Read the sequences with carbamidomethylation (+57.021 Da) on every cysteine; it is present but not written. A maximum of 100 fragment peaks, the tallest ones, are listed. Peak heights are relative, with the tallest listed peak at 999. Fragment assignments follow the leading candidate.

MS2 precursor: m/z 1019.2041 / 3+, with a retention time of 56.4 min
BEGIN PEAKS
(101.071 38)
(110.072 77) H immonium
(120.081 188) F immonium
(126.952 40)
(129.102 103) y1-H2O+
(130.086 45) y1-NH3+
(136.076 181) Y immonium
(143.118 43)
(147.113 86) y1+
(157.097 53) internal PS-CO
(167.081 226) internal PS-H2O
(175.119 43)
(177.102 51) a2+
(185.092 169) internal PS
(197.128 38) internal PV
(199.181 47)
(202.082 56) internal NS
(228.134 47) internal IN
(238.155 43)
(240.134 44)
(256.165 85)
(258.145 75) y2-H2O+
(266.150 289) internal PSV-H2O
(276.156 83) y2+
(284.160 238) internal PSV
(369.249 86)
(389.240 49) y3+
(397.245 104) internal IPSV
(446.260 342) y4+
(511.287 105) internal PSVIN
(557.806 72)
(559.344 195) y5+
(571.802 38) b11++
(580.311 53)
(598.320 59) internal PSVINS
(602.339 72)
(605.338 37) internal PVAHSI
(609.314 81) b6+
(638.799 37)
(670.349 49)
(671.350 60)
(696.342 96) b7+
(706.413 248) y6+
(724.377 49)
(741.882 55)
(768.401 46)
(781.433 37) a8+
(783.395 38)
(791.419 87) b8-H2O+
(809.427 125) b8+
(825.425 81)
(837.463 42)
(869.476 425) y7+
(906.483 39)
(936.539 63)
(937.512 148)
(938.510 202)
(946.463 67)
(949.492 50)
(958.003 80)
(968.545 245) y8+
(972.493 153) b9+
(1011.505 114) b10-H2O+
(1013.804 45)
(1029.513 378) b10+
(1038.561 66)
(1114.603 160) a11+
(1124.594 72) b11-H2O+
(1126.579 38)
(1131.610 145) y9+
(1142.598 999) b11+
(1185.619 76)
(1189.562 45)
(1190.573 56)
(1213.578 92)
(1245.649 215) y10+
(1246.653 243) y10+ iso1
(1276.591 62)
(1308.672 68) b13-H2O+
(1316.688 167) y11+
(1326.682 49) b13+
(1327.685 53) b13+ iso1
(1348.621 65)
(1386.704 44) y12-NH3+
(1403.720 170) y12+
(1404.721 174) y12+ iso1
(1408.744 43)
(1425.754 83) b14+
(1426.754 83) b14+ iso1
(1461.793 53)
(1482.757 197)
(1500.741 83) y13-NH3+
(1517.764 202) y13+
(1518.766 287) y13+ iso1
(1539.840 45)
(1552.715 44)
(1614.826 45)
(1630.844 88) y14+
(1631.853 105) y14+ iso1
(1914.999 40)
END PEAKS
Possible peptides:
1. GFPVAHSIYGIPSVINSANYVYFLGLEK	almost certain
Modified residues: none
Theoretical neutral mass: 3054.5855 Da
Cleavages seen: 21 of 27
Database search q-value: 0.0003
Organism: Homo sapiens
Neutral mass: 3054.590 Da

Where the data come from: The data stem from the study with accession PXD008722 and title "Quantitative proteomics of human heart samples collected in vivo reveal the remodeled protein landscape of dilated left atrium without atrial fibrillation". The sample originates from Homo sapiens. Experimental condition: material: right atrium biopsy; clinical group: mitral valve regurgitation; fraction: 6. Digestion was done with trypsin. Spectra from Q Exactive, fragmentation method HCD.